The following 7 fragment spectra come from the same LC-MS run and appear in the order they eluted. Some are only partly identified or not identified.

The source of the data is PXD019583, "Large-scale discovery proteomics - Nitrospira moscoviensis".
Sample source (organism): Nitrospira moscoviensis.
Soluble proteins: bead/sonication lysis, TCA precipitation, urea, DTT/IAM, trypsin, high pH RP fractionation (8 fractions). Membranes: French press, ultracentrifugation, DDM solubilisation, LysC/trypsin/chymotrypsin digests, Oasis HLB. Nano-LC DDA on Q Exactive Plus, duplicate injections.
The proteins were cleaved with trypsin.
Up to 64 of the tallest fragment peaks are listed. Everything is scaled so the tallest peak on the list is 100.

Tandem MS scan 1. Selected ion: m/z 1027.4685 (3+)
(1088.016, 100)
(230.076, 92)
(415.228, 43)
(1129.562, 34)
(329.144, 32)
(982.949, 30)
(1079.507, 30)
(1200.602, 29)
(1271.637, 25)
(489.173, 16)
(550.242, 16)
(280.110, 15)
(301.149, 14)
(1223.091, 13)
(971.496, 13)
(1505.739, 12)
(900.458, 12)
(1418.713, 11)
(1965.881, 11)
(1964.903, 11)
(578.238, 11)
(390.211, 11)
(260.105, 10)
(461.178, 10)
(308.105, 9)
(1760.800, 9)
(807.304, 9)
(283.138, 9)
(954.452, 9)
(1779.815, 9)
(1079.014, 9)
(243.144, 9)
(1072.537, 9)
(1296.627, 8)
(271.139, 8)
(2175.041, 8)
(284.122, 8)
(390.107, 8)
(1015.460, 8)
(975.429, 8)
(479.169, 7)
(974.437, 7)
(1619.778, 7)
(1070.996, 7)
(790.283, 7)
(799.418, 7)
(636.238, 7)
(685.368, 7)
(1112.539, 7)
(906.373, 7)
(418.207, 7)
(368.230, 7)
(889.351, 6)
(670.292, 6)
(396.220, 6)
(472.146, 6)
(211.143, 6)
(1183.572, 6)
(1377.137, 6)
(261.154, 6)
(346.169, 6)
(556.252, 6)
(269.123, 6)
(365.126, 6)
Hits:
1. NN[Deamidated]VC[Carbamidomethyl]FGGGVPIGGAC[Carbamidomethyl]NSFAAGTATNRNPGNK (0.80)
2. N[Deamidated]NVC[Carbamidomethyl]FGGGVPIGGAC[Carbamidomethyl]NSFAAGTATNRNPGNK (0.20)
Peak identities for the leading candidate: 211.14 -> internal PI, 230.08 -> b2+, 243.14 -> y2-H2O+, 260.11 -> internal VC[Carbamidomethyl], 261.15 -> y2+, 269.12 -> internal NPG, 271.14 -> internal GGGV, 280.11 -> internal C[Carbamidomethyl]F-CO, 301.15 -> a3+, 308.11 -> internal C[Carbamidomethyl]F, 329.14 -> b3+, 365.13 -> internal C[Carbamidomethyl]FG, 396.22 -> internal PIGGA, 415.23 -> y4+, 461.18 -> a4+, 472.15 -> b4-NH3+, 489.17 -> b4+, 556.25 -> internal PIGGAC[Carbamidomethyl], 636.24 -> b5+, 685.37 -> y6+, 790.28 -> b8-NH3+, 799.42 -> y7+, 807.30 -> b8+, 889.35 -> b9-NH3+, 900.46 -> y8+, 906.37 -> b9+, 971.50 -> y9+, 974.44 -> y20-NH3++, 982.95 -> y20++, 1072.54 -> y10+, 1079.01 -> y22-H2O++, 1079.51 -> y22-NH3++, 1088.02 -> y22++, 1112.54 -> y11-NH3+, 1129.56 -> y11+, 1183.57 -> y12-NH3+, 1200.60 -> y12+, 1223.09 -> y26++, 1271.64 -> y13+, 1296.63 -> y27++, 1418.71 -> y14+, 1505.74 -> y15+, 1619.78 -> y16+, 1779.82 -> y17+, 1964.90 -> y20+, 2175.04 -> y22+

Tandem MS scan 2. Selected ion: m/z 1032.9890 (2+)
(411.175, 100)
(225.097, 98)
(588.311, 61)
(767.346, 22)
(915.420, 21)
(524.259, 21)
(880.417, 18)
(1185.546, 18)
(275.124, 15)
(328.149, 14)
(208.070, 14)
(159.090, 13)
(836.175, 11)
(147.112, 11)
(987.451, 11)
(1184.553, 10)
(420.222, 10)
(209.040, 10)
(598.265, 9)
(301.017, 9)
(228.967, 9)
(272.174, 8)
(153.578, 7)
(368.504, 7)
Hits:
1. SHWIAGDLPTAPDDPAWSK via the M+1 peak (0.99)
Peak identities: 147.11 -> y1+, 159.09 -> W immonium, 225.10 -> b2+, 411.18 -> b3+, 420.22 -> y3+, 524.26 -> b4+, 588.31 -> y5+, 767.35 -> b7+, 915.42 -> y8+, 1184.55 -> y11+, 1185.55 -> y11+ 13C

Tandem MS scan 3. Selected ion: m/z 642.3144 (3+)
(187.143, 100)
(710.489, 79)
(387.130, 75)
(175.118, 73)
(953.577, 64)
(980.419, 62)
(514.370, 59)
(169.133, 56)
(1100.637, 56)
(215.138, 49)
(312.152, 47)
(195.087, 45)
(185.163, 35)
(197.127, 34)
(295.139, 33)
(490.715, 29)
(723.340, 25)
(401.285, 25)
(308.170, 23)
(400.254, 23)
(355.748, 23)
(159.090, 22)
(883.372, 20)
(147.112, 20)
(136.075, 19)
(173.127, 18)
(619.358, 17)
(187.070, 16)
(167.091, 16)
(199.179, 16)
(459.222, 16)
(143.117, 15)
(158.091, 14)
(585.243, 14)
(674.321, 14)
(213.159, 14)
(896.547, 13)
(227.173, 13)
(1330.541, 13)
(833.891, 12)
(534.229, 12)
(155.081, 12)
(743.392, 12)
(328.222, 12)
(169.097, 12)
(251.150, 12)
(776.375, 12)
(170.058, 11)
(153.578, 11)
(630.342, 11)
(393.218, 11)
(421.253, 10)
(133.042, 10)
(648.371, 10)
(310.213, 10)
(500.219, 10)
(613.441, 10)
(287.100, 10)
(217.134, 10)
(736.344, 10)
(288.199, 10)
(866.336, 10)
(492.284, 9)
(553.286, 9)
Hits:
1. TILAPVDFSPC[Carbamidomethyl]SNEAFR via the M+1 peak (0.99)
Peak identities: 133.04 -> C(cam) immonium, 158.09 -> y1-NH3+, 175.12 -> y1+, 187.14 -> a2+, 197.13 -> b2-H2O+, 215.14 -> b2+, 310.21 -> b3-H2O+, 312.15 -> internal PVD, 328.22 -> b3+, 393.22 -> y3+, 459.22 -> internal PVDF, 490.72 -> y8++, 534.23 -> y9++, 723.34 -> y6+, 866.34 -> y7-NH3+, 883.37 -> y7+, 980.42 -> y8+

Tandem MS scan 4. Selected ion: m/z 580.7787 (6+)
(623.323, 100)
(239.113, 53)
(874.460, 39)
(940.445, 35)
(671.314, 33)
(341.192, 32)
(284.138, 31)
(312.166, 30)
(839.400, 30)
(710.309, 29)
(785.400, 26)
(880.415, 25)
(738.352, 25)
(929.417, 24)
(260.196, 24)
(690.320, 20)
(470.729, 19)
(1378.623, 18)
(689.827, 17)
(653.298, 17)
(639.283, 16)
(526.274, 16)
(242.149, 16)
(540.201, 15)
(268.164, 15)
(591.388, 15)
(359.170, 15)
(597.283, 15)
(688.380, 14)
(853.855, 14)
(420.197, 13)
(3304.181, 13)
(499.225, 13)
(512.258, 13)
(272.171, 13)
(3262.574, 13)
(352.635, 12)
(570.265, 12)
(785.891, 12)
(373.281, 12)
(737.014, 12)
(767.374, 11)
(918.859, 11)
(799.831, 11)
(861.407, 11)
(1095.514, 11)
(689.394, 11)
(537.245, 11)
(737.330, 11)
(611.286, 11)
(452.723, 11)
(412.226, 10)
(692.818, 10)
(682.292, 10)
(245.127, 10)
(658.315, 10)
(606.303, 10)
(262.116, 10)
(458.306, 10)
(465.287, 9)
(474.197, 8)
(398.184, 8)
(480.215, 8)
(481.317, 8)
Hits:
1. AGTWTATPWSGAGLAVHTGEDPFNITTDPNAHGK via the M+2 peak (0.25)
2. AGTWTATPWSGAGIAVHTGEDPFNITTDPNAHGK via the M+2 peak (0.25)
Peak identities for the leading candidate: 242.15 -> internal AGL, 312.17 -> y6++, 341.19 -> y3+, 359.17 -> internal WTA, 398.18 -> b4-H2O+, 412.23 -> y4+, 420.20 -> y8++, 470.73 -> y9++, 474.20 -> internal DPFN, 499.23 -> b5-H2O+, 526.27 -> y5+, 570.27 -> b6-H2O+, 606.30 -> y6-NH3+, 623.32 -> y6+, 671.31 -> b7-H2O+, 738.35 -> y7+, 839.40 -> y8+, 940.45 -> y9+

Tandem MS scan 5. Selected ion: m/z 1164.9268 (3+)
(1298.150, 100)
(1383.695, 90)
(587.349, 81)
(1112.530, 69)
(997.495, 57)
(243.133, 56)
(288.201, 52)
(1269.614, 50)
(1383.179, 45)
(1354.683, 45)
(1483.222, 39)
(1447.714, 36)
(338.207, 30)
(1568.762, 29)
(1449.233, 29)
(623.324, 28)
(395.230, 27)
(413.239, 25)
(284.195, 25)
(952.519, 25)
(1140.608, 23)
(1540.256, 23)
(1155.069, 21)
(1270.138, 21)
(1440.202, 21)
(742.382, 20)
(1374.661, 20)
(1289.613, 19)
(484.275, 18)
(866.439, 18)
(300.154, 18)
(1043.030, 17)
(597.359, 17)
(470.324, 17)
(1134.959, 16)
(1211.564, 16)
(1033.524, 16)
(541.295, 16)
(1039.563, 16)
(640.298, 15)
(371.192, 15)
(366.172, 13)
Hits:
1. ELLGLAEGIGPDGALLVRPSSAFDDTHGDAVEIR via the M+2 peak (0.90)
Peak identities: 243.13 -> b2+, 284.20 -> internal LLG, 288.20 -> y2+, 300.15 -> internal EGI, 338.21 -> b3-H2O+, 371.19 -> y7-H2O++, 395.23 -> b4-H2O+, 413.24 -> b4+, 587.35 -> y5+, 597.36 -> b6+, 742.38 -> y7-NH3+, 997.50 -> y9+, 1043.03 -> y19++, 1112.53 -> y10+, 1155.07 -> y22-NH3++, 1269.61 -> y24++, 1289.61 -> y25-NH3++, 1298.15 -> b26++, 1354.68 -> y26++, 1374.66 -> y27-NH3++, 1383.18 -> y27++, 1447.71 -> y28++, 1483.22 -> y29++

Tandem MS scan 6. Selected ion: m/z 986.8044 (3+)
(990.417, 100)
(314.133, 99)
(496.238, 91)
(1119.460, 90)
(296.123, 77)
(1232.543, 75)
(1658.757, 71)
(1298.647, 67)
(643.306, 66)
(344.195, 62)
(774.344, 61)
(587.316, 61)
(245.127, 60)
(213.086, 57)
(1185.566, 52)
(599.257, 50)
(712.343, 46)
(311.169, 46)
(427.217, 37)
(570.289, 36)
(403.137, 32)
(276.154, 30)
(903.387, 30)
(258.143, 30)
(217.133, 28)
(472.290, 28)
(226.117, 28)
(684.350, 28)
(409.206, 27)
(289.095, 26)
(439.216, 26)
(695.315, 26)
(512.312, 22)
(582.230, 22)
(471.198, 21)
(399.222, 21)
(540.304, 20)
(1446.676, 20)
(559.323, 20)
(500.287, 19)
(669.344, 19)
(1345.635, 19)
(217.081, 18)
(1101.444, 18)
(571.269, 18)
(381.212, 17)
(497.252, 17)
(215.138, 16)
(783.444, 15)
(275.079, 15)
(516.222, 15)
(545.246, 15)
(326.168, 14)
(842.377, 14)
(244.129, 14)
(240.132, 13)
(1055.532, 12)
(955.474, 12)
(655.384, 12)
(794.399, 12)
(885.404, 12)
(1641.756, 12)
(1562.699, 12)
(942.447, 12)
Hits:
1. DKPFVPVNC[Carbamidomethyl]GALPDTLLESEMFGYEK via the M+2 peak (0.99)
Peak identities: 213.09 -> internal PD, 215.14 -> internal TL, 217.08 -> internal DT, 217.13 -> internal PF-CO, 226.12 -> b2-H2O+, 244.13 -> b2+, 245.13 -> internal PF, 258.14 -> y2-H2O+, 275.08 -> internal NC[Carbamidomethyl], 276.15 -> y2+, 289.10 -> internal C[Carbamidomethyl]GA, 296.12 -> internal PDT-H2O, 311.17 -> internal PVN, 314.13 -> internal PDT, 326.17 -> internal LPD, 344.20 -> internal PFV, 403.14 -> internal NC[Carbamidomethyl]GA, 427.22 -> internal LPDT, 439.22 -> y3+, 471.20 -> internal PVNC[Carbamidomethyl], 472.29 -> internal KPFV, 496.24 -> y4+, 559.32 -> a5+, 570.29 -> b5-NH3+, 587.32 -> b5+, 599.26 -> internal PVNC[Carbamidomethyl]GA, 643.31 -> y5+, 669.34 -> internal PDTLLE, 774.34 -> y6+, 903.39 -> y7+, 990.42 -> y8+, 1101.44 -> y9-H2O+, 1119.46 -> y9+, 1185.57 -> b11+, 1232.54 -> y10+, 1298.65 -> b12+, 1345.64 -> y11+, 1446.68 -> y12+, 1658.76 -> y14+

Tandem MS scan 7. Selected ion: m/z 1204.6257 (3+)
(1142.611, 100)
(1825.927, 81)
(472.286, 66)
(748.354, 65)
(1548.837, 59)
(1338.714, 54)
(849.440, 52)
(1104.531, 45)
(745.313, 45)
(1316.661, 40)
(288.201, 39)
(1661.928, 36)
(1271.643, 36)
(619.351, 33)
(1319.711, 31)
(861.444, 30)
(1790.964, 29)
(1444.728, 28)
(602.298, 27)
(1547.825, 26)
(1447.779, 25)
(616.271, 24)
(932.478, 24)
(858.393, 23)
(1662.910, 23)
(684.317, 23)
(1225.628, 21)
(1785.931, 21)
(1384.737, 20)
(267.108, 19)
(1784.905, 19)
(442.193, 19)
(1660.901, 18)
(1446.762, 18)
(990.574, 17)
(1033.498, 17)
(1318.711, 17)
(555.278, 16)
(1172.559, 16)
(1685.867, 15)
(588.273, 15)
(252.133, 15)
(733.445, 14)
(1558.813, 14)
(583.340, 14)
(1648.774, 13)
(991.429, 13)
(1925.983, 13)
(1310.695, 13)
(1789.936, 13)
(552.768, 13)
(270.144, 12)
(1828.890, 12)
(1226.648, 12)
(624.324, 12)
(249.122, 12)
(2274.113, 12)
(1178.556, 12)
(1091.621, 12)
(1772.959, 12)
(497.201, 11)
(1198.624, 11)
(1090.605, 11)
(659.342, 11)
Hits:
1. LVGADPDHDLAVLQIQVPESQLEPLAIGSSNDLR via the M+2 peak (0.85)
Peak identities: 288.20 -> y2+, 442.19 -> internal PESQ, 552.77 -> b11++, 555.28 -> internal PESQL, 602.30 -> b12++, 684.32 -> internal PESQLE, 748.35 -> y7+, 861.44 -> y8+, 932.48 -> y9+, 1033.50 -> b10+, 1104.53 -> b11+, 1142.61 -> y11+, 1225.63 -> b23-H2O++, 1271.64 -> y12+, 1316.66 -> b13+, 1384.74 -> y13+, 1444.73 -> b14+, 1685.87 -> b16+, 1825.93 -> y17+